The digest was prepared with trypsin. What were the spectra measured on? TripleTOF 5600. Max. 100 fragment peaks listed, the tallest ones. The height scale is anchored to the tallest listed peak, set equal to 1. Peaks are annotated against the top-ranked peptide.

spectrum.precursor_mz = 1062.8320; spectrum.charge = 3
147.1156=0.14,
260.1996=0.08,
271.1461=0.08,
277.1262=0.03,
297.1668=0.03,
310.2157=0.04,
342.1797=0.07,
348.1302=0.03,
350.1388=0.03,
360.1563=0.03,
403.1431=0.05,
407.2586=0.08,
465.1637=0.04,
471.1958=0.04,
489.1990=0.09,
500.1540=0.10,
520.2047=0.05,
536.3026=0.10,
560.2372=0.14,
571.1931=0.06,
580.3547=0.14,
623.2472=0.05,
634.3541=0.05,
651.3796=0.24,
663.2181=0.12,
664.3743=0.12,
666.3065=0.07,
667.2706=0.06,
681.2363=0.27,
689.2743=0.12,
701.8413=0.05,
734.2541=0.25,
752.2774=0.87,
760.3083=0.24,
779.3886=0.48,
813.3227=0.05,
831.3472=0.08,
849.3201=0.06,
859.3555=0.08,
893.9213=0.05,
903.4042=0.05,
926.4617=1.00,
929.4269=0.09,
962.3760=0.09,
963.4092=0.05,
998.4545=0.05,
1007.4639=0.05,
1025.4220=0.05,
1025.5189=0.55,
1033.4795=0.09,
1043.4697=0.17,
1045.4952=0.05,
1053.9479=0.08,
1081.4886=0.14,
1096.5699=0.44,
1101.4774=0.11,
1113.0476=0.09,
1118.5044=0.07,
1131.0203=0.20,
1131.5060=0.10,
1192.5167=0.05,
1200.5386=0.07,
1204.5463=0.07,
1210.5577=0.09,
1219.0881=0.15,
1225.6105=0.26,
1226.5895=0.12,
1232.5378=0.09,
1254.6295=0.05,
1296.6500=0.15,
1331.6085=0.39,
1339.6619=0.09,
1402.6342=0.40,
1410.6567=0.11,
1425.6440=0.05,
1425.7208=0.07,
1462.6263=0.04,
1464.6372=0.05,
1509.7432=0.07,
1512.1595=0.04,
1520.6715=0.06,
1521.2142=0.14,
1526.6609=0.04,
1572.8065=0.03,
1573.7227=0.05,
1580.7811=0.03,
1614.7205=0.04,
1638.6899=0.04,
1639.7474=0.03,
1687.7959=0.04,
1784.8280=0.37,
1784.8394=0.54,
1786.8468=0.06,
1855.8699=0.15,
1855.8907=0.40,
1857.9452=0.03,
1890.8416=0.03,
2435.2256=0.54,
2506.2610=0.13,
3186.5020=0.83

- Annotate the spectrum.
  147.1156 (y1 +K) | 260.1996 (y2 +I) | 407.2586 (y3 +F) | 536.3026 (y4 +E) | 664.3743 (y5 +Q) | 779.3886 (y6 +D) | 926.4617 (y7 +F) | 1025.5189 (y8 +V) | 1096.5699 (y9 +A) | 1225.6105 (y10 +E) | 1296.6500 (y11 +A) | 1687.7959 (y14 +DFE) | 1784.8394 (y15 +P) | 1855.8699 (y16 +A) | 1113.0476 (y20²⁺) | 2435.2256 (y22 +PL) | 2506.2610 (y23 +A) | 403.1431 (b4) | 681.2363 (b6 +DY) | 752.2774 (b7 +A) | 849.3201 (b8 +P) | 1118.5044 (b11 +LVG) | 1232.5378 (b12 +N) | 1331.6085 (b13 +V) | 1402.6342 (b14 +A) | 1614.7205 (b16 +PD) | 1890.8416 (b18 +FE) | 500.1540 (b5-H2O) | 663.2181 (b6-H2O) | 734.2541 (b7-H2O) | 1043.4697 (b10-H2O) | 1204.5463 (a12) | 342.1797 (internal GNVA) | 360.1563 (internal PDF) | 465.1637 (internal DDYA) | 489.1990 (internal PDFE) | 520.2047 (internal FDQE) | 560.2372 (internal PDFEA) | 689.2743 (internal PDFEAE)

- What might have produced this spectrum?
  SAEDDYAPLVGNVAPDFEAEAVFDQEFIK
Match confidence: 99%

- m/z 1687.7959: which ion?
  The peak at m/z 1687.7959 is assigned to y14, which represents the last 14 residues (DFEAEAVFDQEFIK), charge 1+.